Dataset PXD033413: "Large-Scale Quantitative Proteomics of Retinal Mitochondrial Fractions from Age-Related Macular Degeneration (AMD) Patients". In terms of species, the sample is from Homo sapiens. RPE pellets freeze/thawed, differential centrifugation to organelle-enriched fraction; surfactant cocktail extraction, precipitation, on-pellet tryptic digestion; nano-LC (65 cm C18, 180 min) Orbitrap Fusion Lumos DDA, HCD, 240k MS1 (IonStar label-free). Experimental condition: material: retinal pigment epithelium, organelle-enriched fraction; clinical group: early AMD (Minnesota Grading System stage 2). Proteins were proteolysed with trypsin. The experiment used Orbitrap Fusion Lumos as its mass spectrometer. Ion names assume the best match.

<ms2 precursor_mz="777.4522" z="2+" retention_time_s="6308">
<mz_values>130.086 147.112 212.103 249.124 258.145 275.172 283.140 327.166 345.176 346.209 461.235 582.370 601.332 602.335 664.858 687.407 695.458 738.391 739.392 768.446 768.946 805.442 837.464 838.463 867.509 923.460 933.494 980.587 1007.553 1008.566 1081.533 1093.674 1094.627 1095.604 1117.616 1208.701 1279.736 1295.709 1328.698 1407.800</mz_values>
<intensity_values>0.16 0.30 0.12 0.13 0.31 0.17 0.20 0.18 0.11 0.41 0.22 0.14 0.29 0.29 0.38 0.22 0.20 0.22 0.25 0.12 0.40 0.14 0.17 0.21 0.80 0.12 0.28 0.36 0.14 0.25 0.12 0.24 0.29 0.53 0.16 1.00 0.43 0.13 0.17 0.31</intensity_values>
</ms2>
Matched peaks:
147.112 → y1 +K
275.172 → y2 +Q
346.209 → y3 +A
461.235 → y4 +D
687.407 → y6 +LL
582.370 → b5
695.458 → b6 +L
867.509 → b8 +GD
980.587 → b9 +L
1093.674 → b10 +L
1208.701 → b11 +D
1279.736 → b12 +A
1407.800 → b13 +Q
130.086 → y1-NH3
258.145 → y2-NH3
768.446 → p-H2O^2
768.946 → p-NH3^2
Match: RLQALLGDLLDAQK (confident)
Modified residues: none; Error: -2.5 ppm; Intensity explained: 54%; Backbone bonds with an ion: 8 of 13; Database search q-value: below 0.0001; Protein: ATP-binding cassette sub-family A member 2 (ABCA2, Q9BZC7); Protein positions: 318-331; Measured neutral mass: 1552.890 Da